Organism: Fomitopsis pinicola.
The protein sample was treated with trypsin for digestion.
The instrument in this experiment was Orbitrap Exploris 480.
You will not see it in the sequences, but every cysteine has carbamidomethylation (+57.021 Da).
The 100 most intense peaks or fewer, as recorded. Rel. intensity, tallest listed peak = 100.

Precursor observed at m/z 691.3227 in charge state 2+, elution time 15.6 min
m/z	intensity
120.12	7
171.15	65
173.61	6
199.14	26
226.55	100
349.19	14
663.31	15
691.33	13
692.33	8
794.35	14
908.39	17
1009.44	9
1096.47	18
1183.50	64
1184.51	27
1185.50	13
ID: VVSSTNMNAESSR (prob. 0.99)
Modified residues: none | Formula: C53H92N18O23S | Theoretical neutral mass: 1380.6303 Da | Bond coverage: 7 of 12 | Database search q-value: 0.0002 | Observed mass: 1380.631 Da
Ions assigned: 171.15: a2; 199.14: b2; 349.19: y3; 663.31: y6; 794.35: y7; 908.39: y8; 1009.44: y9; 1096.47: y10; 1183.50: y11; 1184.51: y11 isotope; 1185.50: y11 2nd isotope